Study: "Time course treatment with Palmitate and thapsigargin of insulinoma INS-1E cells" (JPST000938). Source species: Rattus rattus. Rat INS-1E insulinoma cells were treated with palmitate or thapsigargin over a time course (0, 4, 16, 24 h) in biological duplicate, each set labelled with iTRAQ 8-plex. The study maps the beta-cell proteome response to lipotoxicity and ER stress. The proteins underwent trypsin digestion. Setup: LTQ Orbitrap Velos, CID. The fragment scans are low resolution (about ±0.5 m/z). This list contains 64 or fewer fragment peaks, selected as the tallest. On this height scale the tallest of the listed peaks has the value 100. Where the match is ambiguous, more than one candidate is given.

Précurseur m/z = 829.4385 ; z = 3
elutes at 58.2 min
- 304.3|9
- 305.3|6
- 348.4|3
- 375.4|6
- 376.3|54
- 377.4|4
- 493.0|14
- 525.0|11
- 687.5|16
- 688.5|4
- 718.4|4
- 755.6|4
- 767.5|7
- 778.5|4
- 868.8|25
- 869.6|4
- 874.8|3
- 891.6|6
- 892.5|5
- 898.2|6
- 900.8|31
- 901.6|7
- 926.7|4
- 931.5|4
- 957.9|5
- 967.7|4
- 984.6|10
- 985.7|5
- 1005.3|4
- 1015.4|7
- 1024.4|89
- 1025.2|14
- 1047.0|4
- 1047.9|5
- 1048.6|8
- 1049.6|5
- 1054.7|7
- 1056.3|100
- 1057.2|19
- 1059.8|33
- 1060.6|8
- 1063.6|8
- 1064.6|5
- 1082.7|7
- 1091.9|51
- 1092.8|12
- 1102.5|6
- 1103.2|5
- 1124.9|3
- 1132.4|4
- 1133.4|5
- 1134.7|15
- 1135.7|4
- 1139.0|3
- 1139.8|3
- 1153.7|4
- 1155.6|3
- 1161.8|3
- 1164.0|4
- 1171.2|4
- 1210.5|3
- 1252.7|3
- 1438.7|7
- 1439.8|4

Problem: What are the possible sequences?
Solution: [+304.2054]-APVDFGYVGIDSILEQM[+15.9949]RR (99%)

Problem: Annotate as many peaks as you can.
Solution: 376.3 (b1) | 377.4 (b1 M+1) | 525.0 (y8++) | 687.5 (b4) | 688.5 (b4 M+1) | 718.4 (y5-NH3) | 891.6 (b6) | 900.8 (y15++) | 957.9 (y16++) | 1048.6 (y8) | 1049.6 (y8 M+1) | 1054.7 (b7) | 1056.3 (y18++) | 1153.7 (b8) | 1438.7 (b11) | 1439.8 (b11 M+1)

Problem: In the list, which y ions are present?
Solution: y8, y15, y16 and y18.

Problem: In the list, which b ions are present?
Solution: b1, b4, b6, b7, b8 and b11.